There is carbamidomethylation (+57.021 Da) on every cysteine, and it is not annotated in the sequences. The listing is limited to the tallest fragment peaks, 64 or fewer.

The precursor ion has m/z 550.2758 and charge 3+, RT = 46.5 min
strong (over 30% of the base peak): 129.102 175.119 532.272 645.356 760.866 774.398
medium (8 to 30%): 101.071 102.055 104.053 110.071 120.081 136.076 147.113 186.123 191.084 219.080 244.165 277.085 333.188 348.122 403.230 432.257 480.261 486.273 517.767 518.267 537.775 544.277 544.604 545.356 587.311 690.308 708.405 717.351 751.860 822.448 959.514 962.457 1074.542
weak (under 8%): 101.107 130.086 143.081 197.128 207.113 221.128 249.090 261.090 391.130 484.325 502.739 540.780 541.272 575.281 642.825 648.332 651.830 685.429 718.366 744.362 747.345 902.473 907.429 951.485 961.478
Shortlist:
  KSMEVDGKEIEIDR (0.99)
Elemental formula: C68H117N19O26S | Neutral mass: 1647.806 Da | Order not fixed by the main ion series: G7-K8, I12-D13
Ions assigned: 101.107 a1, 102.055 imm. E, 104.053 imm. M, 175.119 y1, 186.123 GK internal, 191.084 SM-28 internal, 219.080 SM internal, 261.090 ME internal, 348.122 SME internal, 403.230 y3, 480.261 y8^2, 502.739 b9^2, 532.272 y4, 537.775 y9^2, 544.277 precursor-18^3, 544.604 precursor-17^3, 575.281 b5, 587.311 y10^2, 642.825 y11-18^2, 645.356 y5, 651.830 y11^2, 690.308 b6, 717.351 y12^2, 751.860 y13-18^2, 760.866 y13^2, 774.398 y6, 959.514 y8, 1074.542 y9

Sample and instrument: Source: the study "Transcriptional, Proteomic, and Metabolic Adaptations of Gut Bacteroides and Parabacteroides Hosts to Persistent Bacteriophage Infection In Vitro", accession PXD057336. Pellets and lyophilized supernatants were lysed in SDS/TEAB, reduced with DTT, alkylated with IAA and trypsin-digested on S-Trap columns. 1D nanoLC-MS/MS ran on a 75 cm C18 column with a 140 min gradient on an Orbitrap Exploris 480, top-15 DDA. The peptides result from digestion with trypsin. Mass spectrometer: Orbitrap Exploris 480. Fragmentation method: HCD.